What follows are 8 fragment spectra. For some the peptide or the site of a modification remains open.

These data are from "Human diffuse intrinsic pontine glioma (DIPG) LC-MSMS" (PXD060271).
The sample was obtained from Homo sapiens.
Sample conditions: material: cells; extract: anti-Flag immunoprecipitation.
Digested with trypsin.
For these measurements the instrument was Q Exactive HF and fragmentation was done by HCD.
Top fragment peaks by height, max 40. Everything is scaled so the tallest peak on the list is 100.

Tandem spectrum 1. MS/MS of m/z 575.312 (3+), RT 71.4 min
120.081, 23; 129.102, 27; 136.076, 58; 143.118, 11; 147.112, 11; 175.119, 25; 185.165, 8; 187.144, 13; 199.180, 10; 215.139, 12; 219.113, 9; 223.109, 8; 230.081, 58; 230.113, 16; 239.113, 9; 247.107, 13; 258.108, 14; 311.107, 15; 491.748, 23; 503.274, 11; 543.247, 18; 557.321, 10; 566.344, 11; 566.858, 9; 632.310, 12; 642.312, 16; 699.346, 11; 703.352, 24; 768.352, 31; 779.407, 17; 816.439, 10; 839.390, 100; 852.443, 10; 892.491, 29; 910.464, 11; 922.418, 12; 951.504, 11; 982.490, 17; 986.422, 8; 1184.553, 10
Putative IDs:
* LTIIVSDPSHC(+57.02)NVLR, 90%
Modified residues: carbamidomethylation on C11
Elemental formula: C74H126N22O23S
Monoisotopic mass: 1722.9087 Da
Order not shown by the fragments: L1-T2, S6-D7, P8-L14
Marked peaks:
120.081, 23 unknown; 129.102, 27 unknown; 136.076, 58 unknown; 143.118, 11 unknown; 147.112, 11 unknown; 175.119, 25 y1; 185.165, 8 unknown; 187.144, 13 a2; 199.180, 10 unknown; 215.139, 12 b2; 219.113, 9 unknown; 223.109, 8 unknown; 230.081, 58 unknown; 230.113, 16 unknown; 239.113, 9 unknown; 247.107, 13 unknown; 258.108, 14 unknown; 311.107, 15 unknown; 491.748, 23 y8^2; 503.274, 11 unknown; 543.247, 18 unknown; 557.321, 10 unknown; 566.344, 11 unknown; 566.858, 9 unknown; 632.310, 12 unknown; 642.312, 16 y11^2; 699.346, 11 unknown; 703.352, 24 unknown; 768.352, 31 unknown; 779.407, 17 unknown; 816.439, 10 unknown; 839.390, 100 unknown; 852.443, 10 unknown; 892.491, 29 unknown; 910.464, 11 unknown; 922.418, 12 unknown; 951.504, 11 unknown; 982.490, 17 y8; 986.422, 8 unknown; 1184.553, 10 y10

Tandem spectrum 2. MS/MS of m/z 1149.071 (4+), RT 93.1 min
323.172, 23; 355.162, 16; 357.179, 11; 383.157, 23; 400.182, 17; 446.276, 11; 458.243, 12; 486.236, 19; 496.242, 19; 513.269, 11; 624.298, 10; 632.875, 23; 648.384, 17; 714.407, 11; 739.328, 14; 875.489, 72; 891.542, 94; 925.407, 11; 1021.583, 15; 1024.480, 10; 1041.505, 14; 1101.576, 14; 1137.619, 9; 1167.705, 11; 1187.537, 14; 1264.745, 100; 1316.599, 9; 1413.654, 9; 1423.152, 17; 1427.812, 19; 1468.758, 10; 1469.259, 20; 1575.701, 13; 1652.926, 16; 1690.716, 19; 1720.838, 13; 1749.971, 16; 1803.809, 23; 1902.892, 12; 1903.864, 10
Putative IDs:
* QDGVLQDWVIDDC(+57.02)IGNWWRPNFEPPQYPYIPAHITKPK, 90%
Modified residues: carbamidomethylation on C13
Elemental formula: C214H306N54O58S
Monoisotopic mass: 4592.2376 Da
Order not shown by the fragments: Q1-V4, Q6-V9, I10-I14, G15-E23, P25-Q26, P28-I30, P31-K38
Marked peaks:
323.172, 23 int(PPQ); 355.162, 16 unknown; 357.179, 11 int(LQD); 383.157, 23 b4-NH3; 400.182, 17 b4; 446.276, 11 y8^2; 458.243, 12 unknown; 486.236, 19 int(PPQY); 496.242, 19 b5-NH3; 513.269, 11 b5; 624.298, 10 b6-NH3; 632.875, 23 y11^2; 648.384, 17 int(PAHITK); 714.407, 11 y12^2; 739.328, 14 b7-NH3; 875.489, 72 y15^2; 891.542, 94 y8; 925.407, 11 b8-NH3; 1021.583, 15 unknown; 1024.480, 10 b9-NH3; 1041.505, 14 b9; 1101.576, 14 unknown; 1137.619, 9 unknown; 1167.705, 11 unknown; 1187.537, 14 unknown; 1264.745, 100 y11; 1316.599, 9 unknown; 1413.654, 9 b23-H2O^2; 1423.152, 17 unknown; 1427.812, 19 y12; 1468.758, 10 y24^2; 1469.259, 20 y24^2 iso1; 1575.701, 13 unknown; 1652.926, 16 y14; 1690.716, 19 unknown; 1720.838, 13 unknown; 1749.971, 16 y15; 1803.809, 23 unknown; 1902.892, 12 unknown; 1903.864, 10 unknown

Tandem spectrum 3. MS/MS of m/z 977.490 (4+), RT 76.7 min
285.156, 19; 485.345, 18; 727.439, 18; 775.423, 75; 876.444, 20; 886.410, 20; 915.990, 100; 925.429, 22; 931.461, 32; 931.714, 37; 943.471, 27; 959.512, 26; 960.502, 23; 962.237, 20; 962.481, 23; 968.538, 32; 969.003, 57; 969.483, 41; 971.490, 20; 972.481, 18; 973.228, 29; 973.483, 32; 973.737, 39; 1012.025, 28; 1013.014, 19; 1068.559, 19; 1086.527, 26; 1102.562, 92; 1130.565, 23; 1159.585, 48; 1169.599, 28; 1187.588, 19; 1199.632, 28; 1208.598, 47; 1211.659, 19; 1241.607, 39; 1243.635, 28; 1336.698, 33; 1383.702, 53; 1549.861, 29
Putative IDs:
* ANVM(+15.99)SSQLHSLTHFSDISALTGGTVHLDEDQNPIKK, 90%
Modified residues: oxidation on M4
Elemental formula: C167H268N48O58S
Monoisotopic mass: 3905.9218 Da
Order not shown by the fragments: A1-V3, M4-F14, S15-D16, S18-L20, T21-V25, D28-D30, Q31-N32, P33-K36
Marked peaks:
285.156, 19 b3; 485.345, 18 y4; 727.439, 18 y6; 775.423, 75 unknown; 876.444, 20 y16^2; 886.410, 20 b16^2; 915.990, 100 unknown; 925.429, 22 unknown; 931.461, 32 unknown; 931.714, 37 unknown; 943.471, 27 unknown; 959.512, 26 y18-H2O^2; 960.502, 23 unknown; 962.237, 20 unknown; 962.481, 23 unknown; 968.538, 32 unknown; 969.003, 57 unknown; 969.483, 41 unknown; 971.490, 20 unknown; 972.481, 18 unknown; 973.228, 29 precursor-NH3^4; 973.483, 32 precursor-NH3^4 iso1; 973.737, 39 precursor-NH3^4 iso2; 1012.025, 28 y19^2; 1013.014, 19 unknown; 1068.559, 19 y20^2; 1086.527, 26 y9; 1102.562, 92 unknown; 1130.565, 23 unknown; 1159.585, 48 unknown; 1169.599, 28 y22^2; 1187.588, 19 unknown; 1199.632, 28 y10; 1208.598, 47 unknown; 1211.659, 19 unknown; 1241.607, 39 unknown; 1243.635, 28 unknown; 1336.698, 33 y11; 1383.702, 53 unknown; 1549.861, 29 unknown

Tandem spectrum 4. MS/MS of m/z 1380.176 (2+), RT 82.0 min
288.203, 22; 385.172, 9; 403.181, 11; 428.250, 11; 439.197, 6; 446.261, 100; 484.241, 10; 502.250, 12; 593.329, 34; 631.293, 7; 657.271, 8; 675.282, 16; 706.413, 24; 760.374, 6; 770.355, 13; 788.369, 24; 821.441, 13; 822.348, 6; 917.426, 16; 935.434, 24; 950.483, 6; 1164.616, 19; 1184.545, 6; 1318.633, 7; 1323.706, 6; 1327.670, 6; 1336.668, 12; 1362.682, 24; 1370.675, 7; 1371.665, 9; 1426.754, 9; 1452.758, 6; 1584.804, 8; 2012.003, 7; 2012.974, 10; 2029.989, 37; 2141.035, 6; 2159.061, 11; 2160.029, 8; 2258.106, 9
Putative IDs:
* GFIKDVHEDSLTVVFENNWQPER, 60%
* M(+15.99)PTRLDGERPGPNRSNMSPHGLPAR, 10%
Marked peaks for the leading candidate:
288.203, 22 unknown; 385.172, 9 unknown; 403.181, 11 unknown; 428.250, 11 unknown; 439.197, 6 unknown; 446.261, 100 unknown; 484.241, 10 unknown; 502.250, 12 unknown; 593.329, 34 unknown; 631.293, 7 unknown; 657.271, 8 unknown; 675.282, 16 unknown; 706.413, 24 unknown; 760.374, 6 unknown; 770.355, 13 unknown; 788.369, 24 unknown; 821.441, 13 unknown; 822.348, 6 unknown; 917.426, 16 y15^2; 935.434, 24 unknown; 950.483, 6 unknown; 1164.616, 19 unknown; 1184.545, 6 unknown; 1318.633, 7 y10; 1323.706, 6 unknown; 1327.670, 6 unknown; 1336.668, 12 unknown; 1362.682, 24 unknown; 1370.675, 7 unknown; 1371.665, 9 precursor-NH3^2; 1426.754, 9 unknown; 1452.758, 6 unknown; 1584.804, 8 unknown; 2012.003, 7 unknown; 2012.974, 10 unknown; 2029.989, 37 unknown; 2141.035, 6 unknown; 2159.061, 11 unknown; 2160.029, 8 unknown; 2258.106, 9 unknown

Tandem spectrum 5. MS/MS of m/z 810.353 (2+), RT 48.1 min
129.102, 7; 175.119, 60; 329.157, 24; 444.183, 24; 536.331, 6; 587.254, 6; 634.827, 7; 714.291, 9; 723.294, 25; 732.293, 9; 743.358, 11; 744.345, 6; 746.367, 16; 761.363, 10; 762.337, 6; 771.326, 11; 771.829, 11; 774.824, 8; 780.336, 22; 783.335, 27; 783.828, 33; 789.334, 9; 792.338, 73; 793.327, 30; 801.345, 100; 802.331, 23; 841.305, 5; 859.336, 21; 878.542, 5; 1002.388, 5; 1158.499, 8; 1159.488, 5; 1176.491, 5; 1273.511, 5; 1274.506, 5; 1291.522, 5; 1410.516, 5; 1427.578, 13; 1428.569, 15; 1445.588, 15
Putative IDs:
* RGDDWNDREWDR, 90%
Modified residues: none
Elemental formula: C67H94N24O24
Monoisotopic mass: 1618.6873 Da
Order not shown by the fragments: G2-D3, W5-D7, R8-D11
Marked peaks:
129.102, 7 unknown; 175.119, 60 y1; 329.157, 24 b3; 444.183, 24 b4; 536.331, 6 unknown; 587.254, 6 y4-H2O; 634.827, 7 unknown; 714.291, 9 b11-H2O^2; 723.294, 25 b11^2; 732.293, 9 y11^2; 743.358, 11 y5-H2O; 744.345, 6 y5-NH3; 746.367, 16 unknown; 761.363, 10 y5; 762.337, 6 unknown; 771.326, 11 unknown; 771.829, 11 unknown; 774.824, 8 unknown; 780.336, 22 unknown; 783.335, 27 unknown; 783.828, 33 unknown; 789.334, 9 unknown; 792.338, 73 unknown; 793.327, 30 unknown; 801.345, 100 precursor-H2O^2; 802.331, 23 unknown; 841.305, 5 unknown; 859.336, 21 b7; 878.542, 5 unknown; 1002.388, 5 unknown; 1158.499, 8 y8-H2O; 1159.488, 5 y8-NH3; 1176.491, 5 unknown; 1273.511, 5 y9-H2O; 1274.506, 5 y9-NH3; 1291.522, 5 y9; 1410.516, 5 unknown; 1427.578, 13 b11-H2O; 1428.569, 15 b11-NH3; 1445.588, 15 b11

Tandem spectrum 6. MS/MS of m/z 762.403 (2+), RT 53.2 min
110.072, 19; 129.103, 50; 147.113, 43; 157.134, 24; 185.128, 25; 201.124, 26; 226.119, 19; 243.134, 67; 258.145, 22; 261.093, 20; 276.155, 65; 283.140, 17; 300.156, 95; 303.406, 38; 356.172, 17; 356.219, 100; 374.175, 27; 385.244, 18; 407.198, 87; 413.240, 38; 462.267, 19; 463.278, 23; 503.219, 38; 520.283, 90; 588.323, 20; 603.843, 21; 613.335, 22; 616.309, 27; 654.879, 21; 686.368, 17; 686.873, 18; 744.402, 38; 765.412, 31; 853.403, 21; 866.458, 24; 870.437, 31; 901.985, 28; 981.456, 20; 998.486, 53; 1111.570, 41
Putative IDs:
* ALDILQQHASHYK, 99%
Modified residues: none
Elemental formula: C68H106N20O20
Monoisotopic mass: 1522.7892 Da
Order not shown by the fragments: A1-L2, Q7-Y12
Marked peaks:
110.072, 19 immonium H; 129.103, 50 y1-H2O; 147.113, 43 y1; 157.134, 24 a2; 185.128, 25 b2; 201.124, 26 unknown; 226.119, 19 unknown; 243.134, 67 unknown; 258.145, 22 unknown; 261.093, 20 unknown; 276.155, 65 unknown; 283.140, 17 unknown; 300.156, 95 b3; 303.406, 38 unknown; 356.172, 17 unknown; 356.219, 100 unknown; 374.175, 27 unknown; 385.244, 18 a4; 407.198, 87 unknown; 413.240, 38 b4; 462.267, 19 unknown; 463.278, 23 unknown; 503.219, 38 unknown; 520.283, 90 unknown; 588.323, 20 unknown; 603.843, 21 unknown; 613.335, 22 unknown; 616.309, 27 unknown; 654.879, 21 unknown; 686.368, 17 unknown; 686.873, 18 unknown; 744.402, 38 unknown; 765.412, 31 b7-NH3; 853.403, 21 y7-NH3; 866.458, 24 unknown; 870.437, 31 y7; 901.985, 28 unknown; 981.456, 20 y8-NH3; 998.486, 53 y8; 1111.570, 41 y9

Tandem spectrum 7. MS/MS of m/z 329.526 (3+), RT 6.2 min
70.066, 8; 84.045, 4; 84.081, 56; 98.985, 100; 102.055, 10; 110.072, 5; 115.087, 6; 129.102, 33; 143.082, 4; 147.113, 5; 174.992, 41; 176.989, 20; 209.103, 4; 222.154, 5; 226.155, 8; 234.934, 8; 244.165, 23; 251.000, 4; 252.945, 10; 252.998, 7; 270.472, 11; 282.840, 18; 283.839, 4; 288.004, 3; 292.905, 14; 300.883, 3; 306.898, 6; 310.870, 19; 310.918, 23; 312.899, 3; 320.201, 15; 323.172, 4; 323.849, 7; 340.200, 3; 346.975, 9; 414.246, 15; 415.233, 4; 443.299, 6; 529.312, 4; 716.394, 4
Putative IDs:
* KAASGEAKPK, 90%
Modified residues: none
Elemental formula: C42H75N13O14
Monoisotopic mass: 985.5556 Da
Order not shown by the fragments: K1-A3, S4-G5, A7-K8
Marked peaks:
70.066, 8 immonium P; 84.045, 4 immonium E-H2O; 84.081, 56 immonium K-NH3; 98.985, 100 unknown; 102.055, 10 immonium E; 110.072, 5 unknown; 115.087, 6 unknown; 129.102, 33 y1-H2O; 143.082, 4 unknown; 147.113, 5 y1; 174.992, 41 unknown; 176.989, 20 unknown; 209.103, 4 unknown; 222.154, 5 y4^2; 226.155, 8 y2-H2O; 234.934, 8 unknown; 244.165, 23 y2; 251.000, 4 unknown; 252.945, 10 unknown; 252.998, 7 unknown; 270.472, 11 unknown; 282.840, 18 unknown; 283.839, 4 unknown; 288.004, 3 unknown; 292.905, 14 unknown; 300.883, 3 unknown; 306.898, 6 unknown; 310.870, 19 unknown; 310.918, 23 unknown; 312.899, 3 unknown; 320.201, 15 unknown; 323.172, 4 unknown; 323.849, 7 precursor-NH3^3; 340.200, 3 b4-H2O; 346.975, 9 unknown; 414.246, 15 unknown; 415.233, 4 b5; 443.299, 6 y4; 529.312, 4 unknown; 716.394, 4 y7

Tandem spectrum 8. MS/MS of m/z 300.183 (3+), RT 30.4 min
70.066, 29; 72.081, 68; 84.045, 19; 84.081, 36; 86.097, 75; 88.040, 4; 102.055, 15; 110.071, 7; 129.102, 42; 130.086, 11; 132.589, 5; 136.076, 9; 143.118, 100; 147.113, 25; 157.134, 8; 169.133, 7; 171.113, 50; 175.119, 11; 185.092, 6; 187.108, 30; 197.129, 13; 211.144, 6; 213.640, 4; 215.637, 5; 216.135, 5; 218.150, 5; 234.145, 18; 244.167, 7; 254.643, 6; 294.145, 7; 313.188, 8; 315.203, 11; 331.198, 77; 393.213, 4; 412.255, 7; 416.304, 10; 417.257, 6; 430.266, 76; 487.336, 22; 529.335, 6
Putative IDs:
* SKPLAASPK, 85%
Modified residues: none
Elemental formula: C40H71N11O12
Monoisotopic mass: 897.5284 Da
Order not shown by the fragments: S1-K2
Marked peaks:
70.066, 29 immonium P; 72.081, 68 unknown; 84.045, 19 unknown; 84.081, 36 immonium K-NH3; 86.097, 75 immonium L/I; 88.040, 4 unknown; 102.055, 15 unknown; 110.071, 7 unknown; 129.102, 42 y1-H2O; 130.086, 11 y1-NH3; 132.589, 5 unknown; 136.076, 9 unknown; 143.118, 100 unknown; 147.113, 25 y1; 157.134, 8 unknown; 169.133, 7 unknown; 171.113, 50 unknown; 175.119, 11 unknown; 185.092, 6 unknown; 187.108, 30 unknown; 197.129, 13 unknown; 211.144, 6 unknown; 213.640, 4 b4^2; 215.637, 5 unknown; 216.135, 5 b2; 218.150, 5 unknown; 234.145, 18 unknown; 244.167, 7 y2; 254.643, 6 unknown; 294.145, 7 unknown; 313.188, 8 b3; 315.203, 11 unknown; 331.198, 77 y3; 393.213, 4 unknown; 412.255, 7 unknown; 416.304, 10 unknown; 417.257, 6 unknown; 430.266, 76 unknown; 487.336, 22 unknown; 529.335, 6 unknown